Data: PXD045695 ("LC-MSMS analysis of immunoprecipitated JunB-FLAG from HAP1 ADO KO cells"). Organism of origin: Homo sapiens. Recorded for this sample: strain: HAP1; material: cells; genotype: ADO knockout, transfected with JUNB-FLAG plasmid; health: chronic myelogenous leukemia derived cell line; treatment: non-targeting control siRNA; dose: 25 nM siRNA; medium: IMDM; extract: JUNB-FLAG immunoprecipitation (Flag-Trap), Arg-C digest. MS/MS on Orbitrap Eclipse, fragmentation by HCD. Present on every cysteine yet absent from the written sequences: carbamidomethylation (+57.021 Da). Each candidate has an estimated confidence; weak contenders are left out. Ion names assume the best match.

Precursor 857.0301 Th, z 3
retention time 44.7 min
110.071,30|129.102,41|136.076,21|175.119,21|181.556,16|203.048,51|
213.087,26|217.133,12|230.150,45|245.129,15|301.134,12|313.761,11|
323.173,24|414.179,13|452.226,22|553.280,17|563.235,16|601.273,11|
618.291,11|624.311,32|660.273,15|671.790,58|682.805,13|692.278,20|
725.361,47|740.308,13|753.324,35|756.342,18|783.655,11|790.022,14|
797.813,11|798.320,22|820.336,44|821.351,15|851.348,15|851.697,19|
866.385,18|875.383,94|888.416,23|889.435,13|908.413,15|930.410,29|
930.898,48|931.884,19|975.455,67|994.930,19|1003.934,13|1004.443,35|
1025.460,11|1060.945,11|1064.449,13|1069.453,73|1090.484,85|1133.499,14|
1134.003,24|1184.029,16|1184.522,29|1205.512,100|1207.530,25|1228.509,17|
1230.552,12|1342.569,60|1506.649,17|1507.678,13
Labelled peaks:
y1 +R 175.12
y4 +GYG 452.23
y5 +T 553.28
y6 +A 624.31
y7 +T 725.36
y8 +Y 888.42
y9 +S 975.46
y10 +D 1090.48
y11 +D 1205.51
y12 +H 1342.57
y12++ 671.79
y13++ +Y 753.32
y15++ +PF 875.38
y17++ +EQ 1003.93
y18++ +M 1069.45
y19++ +K 1133.50
y20++ +T 1184.03
b1 +(+42.01)-C 203.05
b4 +TKM 563.24
b5 +E 692.28
b6 +Q 820.34
b8 +PF 1064.45
b11++ +YHD 740.31
b12++ +D 797.81
y15-H2O++ 866.39
y16-H2O++ 930.41
y16-NH3++ 930.90
y17-H2O++ 994.93
y18-NH3++ 1060.95
b3-H2O 414.18
prec-NH3+++ 851.35
int(PF-CO) 217.13
int(TK) 230.15
int(PF) 245.13
Imm-H 110.07
Imm-Y 136.08
y19++ iso1 1134.00
y20++ iso1 1184.52
Interpretation: (+42.01)-CTKMEQPFYHDDSYTATGYGR (secure, 99%)
PTMs: acetylation on the N-terminus | Chemical formula: C111H157N29O38S2 | Calculated mass: 2568.0686 Da | Error: -0.0 ppm | Bond coverage: 17 of 20 | From protein: Transcription factor JunB (JUNB, P17275) | Residues: 2-22